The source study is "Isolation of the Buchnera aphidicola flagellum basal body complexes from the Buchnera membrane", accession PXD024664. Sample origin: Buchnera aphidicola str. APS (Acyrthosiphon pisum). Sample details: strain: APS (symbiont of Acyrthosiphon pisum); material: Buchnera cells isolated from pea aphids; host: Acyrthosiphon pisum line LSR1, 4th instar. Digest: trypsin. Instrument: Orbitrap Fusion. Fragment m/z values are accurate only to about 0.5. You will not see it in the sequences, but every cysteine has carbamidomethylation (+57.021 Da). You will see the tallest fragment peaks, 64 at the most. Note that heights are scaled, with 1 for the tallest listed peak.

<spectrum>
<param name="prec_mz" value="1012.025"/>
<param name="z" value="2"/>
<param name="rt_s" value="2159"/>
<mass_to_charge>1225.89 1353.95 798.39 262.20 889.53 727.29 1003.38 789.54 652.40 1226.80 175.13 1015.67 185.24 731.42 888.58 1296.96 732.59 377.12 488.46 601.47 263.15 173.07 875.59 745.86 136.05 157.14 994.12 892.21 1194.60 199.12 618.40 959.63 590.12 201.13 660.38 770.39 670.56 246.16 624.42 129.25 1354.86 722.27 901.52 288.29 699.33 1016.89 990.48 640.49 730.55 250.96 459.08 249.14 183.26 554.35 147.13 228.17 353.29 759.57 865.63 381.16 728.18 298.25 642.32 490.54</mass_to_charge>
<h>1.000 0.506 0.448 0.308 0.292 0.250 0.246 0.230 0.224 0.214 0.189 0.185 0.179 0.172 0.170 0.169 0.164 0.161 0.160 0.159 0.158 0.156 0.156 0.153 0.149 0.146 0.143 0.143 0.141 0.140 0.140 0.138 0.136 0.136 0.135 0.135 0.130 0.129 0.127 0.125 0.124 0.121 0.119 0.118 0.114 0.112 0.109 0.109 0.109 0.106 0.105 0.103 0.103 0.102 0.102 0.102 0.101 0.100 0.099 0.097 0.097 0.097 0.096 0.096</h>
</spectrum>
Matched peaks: 175.13 y1 +R | 288.29 y2 +I | 488.46 y4 +SL | 601.47 y5 +I | 730.55 y6 +E | 1015.67 y9 +GEV | 1225.89 y11 +PL | 1296.96 y12 +A | 1353.95 y13 +G | 789.54 y15²⁺ +SH | 889.53 y17²⁺ +AE | 246.16 b3 +SGT | 670.56 b7 | 727.29 b8 +G | 798.39 b9 +A | 1194.60 b13 | 157.14 y1-H2O | 228.17 b3-H2O | 652.40 b7-H2O | 990.48 b11-H2O | 642.32 a7 | 699.33 a8 | 770.39 a9 | 1003.38 precursor-H2O²⁺ | 728.18 b8 iso1 | 1226.80 y11 iso1 | 1354.86 y13 iso1
Ranking:
1. SGTAESHGAPLGEVEISLIR, 99%
PTMs: none | Molecular formula: C86H143N25O31 | Matched intensity: 54% | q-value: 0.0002 | Precursor neutral mass: 2022.035 Da | Residues whose order the peaks leave open: S1-T3, A4-E5, S6-H7, P10-L11, G12-E13, S17-L18